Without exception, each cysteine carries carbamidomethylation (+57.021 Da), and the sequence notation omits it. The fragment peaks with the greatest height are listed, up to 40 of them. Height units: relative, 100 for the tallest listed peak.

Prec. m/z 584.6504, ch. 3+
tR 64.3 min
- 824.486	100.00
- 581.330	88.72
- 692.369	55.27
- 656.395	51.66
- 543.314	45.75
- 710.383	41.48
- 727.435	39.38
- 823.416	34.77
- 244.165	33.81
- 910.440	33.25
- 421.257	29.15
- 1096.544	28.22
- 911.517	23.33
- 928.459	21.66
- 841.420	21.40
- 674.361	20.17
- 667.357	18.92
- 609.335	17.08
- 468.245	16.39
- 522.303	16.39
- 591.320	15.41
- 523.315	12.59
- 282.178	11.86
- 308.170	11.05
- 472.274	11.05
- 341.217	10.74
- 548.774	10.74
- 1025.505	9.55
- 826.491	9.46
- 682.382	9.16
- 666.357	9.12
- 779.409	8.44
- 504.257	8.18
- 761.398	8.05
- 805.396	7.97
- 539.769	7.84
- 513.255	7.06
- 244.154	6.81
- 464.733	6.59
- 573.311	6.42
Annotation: y2 244.165 | b3 308.170 | b4 421.257 | b9^2 464.733 | y4 472.274 | b10-H2O^2 504.257 | b10^2 513.255 | b5 522.303 | b11-H2O^2 539.769 | y5 543.314 | b11^2 548.774 | PAIALD internal 581.330 | b6-H2O 591.320 | b6 609.335 | y6 656.395 | b7-H2O 692.369 | b7 710.383 | y7 727.435 | b8-H2O 823.416 | y8 824.486 | b8 841.420 | b9-H2O 910.440 | y9 911.517 | b9 928.459 | b10 1025.505 | b11 1096.544
Possible identities:
- GIHLTSTMSPAIALDPK, confident, 99%
Modified residues: none | Chemical formula: C77H130N20O24S | Monoisotopic mass: 1750.9288 Da | Precursor mass error: +0.4 ppm | Cleavages seen: 12 of 16 | From protein: Large ribosomal subunit protein uL1 (rplA, A5FIJ0) | Taxon: Flavobacterium johnsoniae | Order taken from the database: G1-H3, L14-D15, P16-K17

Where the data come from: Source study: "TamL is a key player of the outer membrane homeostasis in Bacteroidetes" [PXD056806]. Sample source (organism): Flavobacterium johnsoniae. The sample: medium: CYE medium. The peptides result from digestion with trypsin. The spectra were recorded on timsTOF Pro.